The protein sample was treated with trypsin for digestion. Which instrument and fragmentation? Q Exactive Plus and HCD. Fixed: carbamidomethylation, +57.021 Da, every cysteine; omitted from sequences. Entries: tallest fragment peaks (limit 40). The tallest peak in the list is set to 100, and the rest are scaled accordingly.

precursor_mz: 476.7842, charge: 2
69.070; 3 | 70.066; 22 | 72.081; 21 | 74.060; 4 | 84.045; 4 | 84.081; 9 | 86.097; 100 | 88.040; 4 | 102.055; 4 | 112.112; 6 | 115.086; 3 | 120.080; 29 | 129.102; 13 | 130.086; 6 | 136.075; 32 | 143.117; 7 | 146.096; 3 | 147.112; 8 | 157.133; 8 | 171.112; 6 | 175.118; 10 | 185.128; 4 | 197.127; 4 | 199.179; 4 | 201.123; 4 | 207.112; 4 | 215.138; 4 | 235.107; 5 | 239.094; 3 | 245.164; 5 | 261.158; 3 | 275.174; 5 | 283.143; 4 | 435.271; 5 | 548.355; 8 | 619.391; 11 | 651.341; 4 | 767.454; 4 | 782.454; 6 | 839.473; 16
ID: IGYALLFR [very high, 99%]
Formula: C47H73N11O10
Theoretical neutral mass: 951.5542 Da
Neutral mass: 951.554 Da
Residues the ladder does not order: L6-F7
What each peak is:
69.070; 3 unknown | 70.066; 22 unknown | 72.081; 21 unknown | 74.060; 4 unknown | 84.045; 4 unknown | 84.081; 9 unknown | 86.097; 100 immonium L/I | 88.040; 4 unknown | 102.055; 4 unknown | 112.112; 6 unknown | 115.086; 3 unknown | 120.080; 29 immonium F | 129.102; 13 unknown | 130.086; 6 unknown | 136.075; 32 immonium Y | 143.117; 7 a2 | 146.096; 3 unknown | 147.112; 8 unknown | 157.133; 8 int. AL-CO | 171.112; 6 b2 | 175.118; 10 y1 | 185.128; 4 int. AL | 197.127; 4 unknown | 199.179; 4 unknown | 201.123; 4 unknown | 207.112; 4 int. YA-CO | 215.138; 4 unknown | 235.107; 5 int. YA | 239.094; 3 unknown | 245.164; 5 unknown | 261.158; 3 int. LF | 275.174; 5 unknown | 283.143; 4 unknown | 435.271; 5 y3 | 548.355; 8 y4 | 619.391; 11 y5 | 651.341; 4 unknown | 767.454; 4 unknown | 782.454; 6 y6 | 839.473; 16 y7